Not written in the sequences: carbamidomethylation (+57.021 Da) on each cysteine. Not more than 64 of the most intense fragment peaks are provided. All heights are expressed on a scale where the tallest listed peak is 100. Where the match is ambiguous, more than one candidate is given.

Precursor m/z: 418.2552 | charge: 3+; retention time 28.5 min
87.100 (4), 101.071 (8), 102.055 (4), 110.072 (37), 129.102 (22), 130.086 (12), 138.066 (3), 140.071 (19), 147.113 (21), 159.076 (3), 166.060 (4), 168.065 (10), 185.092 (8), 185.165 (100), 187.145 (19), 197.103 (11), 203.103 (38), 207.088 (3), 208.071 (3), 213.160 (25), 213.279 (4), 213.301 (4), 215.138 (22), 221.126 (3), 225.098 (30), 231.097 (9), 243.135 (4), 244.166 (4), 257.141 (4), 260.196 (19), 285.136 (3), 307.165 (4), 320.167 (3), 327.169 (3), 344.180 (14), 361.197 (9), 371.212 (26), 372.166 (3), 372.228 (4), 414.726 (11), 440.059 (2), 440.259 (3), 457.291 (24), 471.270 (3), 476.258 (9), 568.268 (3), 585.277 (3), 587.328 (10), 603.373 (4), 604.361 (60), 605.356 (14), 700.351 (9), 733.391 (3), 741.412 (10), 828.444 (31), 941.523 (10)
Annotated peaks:
| m/z | ion |
|---|---|
| 147.113 | y1 +K |
| 244.166 | y2 +P |
| 457.291 | y4 +GR |
| 604.361 | y5 +F |
| 741.412 | y6 +H |
| 371.212 | y6++ |
| 828.444 | y7 +S |
| 414.726 | y7++ |
| 941.523 | y8 +I |
| 471.270 | y8++ |
| 213.160 | b2 +VI |
| 129.102 | y1-H2O |
| 130.086 | y1-NH3 |
| 440.259 | y4-NH3 |
| 587.328 | y5-NH3 |
| 185.165 | a2 |
| 197.103 | internal SH-CO |
| 207.088 | internal SH-H2O |
| 225.098 | internal SH |
| 257.141 | internal HF-CO |
| 285.136 | internal HF |
| 361.197 | internal FGR |
| 372.166 | internal SHF |
| 110.072 | imm(H) |
Potential peptides:
  VIVISHFGRPK	very strong, 99%
Molecular formula: C59H97N17O13; Monoisotopic mass: 1251.7452 Da; Error: -1.1 ppm; Intensity explained: 64%; Cleavages seen: 8 of 10; Observed mass: 1251.744 Da

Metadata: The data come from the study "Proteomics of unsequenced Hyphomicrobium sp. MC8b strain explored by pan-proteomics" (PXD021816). Species of origin: Hyphomicrobium sp. MC8b. The sample: strain: MC8b; material: cells; medium: mineral minimal medium; time: exponential phase; genome: PRJEB40967. Proteolysis: trypsin. Measurements were performed with Q Exactive HF as the instrument.